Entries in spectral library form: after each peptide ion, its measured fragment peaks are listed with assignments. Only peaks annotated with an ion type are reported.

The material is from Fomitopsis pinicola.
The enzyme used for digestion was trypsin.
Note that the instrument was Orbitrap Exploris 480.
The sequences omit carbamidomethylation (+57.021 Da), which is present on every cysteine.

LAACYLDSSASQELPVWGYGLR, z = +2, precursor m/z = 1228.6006
157.134; 7 a2
175.120; 12 y1
185.129; 9 b2
324.102; 9 int. CY
345.222; 14 y3
416.197; 16 b4
565.308; 32 y5
751.395; 25 y6
947.509; 100 y8
1060.594; 30 y9
1317.697; 11 y11
1318.703; 11 y11 isotope
1404.733; 35 y12
1475.766; 19 y13
1562.784; 25 y14
1649.822; 23 y15
1764.831; 22 y16
Certainty: confident

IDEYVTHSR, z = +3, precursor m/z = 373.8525
136.075; 97 imm(Y)
175.118; 37 y1
200.108; 11 y3^2+
201.123; 31 a2
229.117; 9 b2
244.139; 8 y2-H2O
250.632; 18 y4^2+
262.150; 27 y2
300.165; 12 y5^2+
381.697; 14 y6^2+
399.210; 33 y3
408.141; 14 int. DEY
437.214; 7 y7-H2O^2+
500.257; 100 y4
599.325; 65 y5
762.388; 46 y6
Certainty: confident

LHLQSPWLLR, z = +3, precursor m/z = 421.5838
159.091; 40 imm(W)
175.119; 83 y1
251.149; 46 b2
288.204; 33 y2
342.718; 22 y5^2+
364.236; 37 b3
401.287; 100 y3
587.370; 44 y4
Certainty: confident

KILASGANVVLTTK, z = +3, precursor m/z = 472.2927
129.102; 100 y1-H2O
130.086; 26 y1-NH3
147.113; 67 y1
248.161; 61 y2
349.207; 45 y3
462.294; 72 y4
561.364; 76 y5
570.370; 27 b6
755.441; 55 b8
Certainty: confident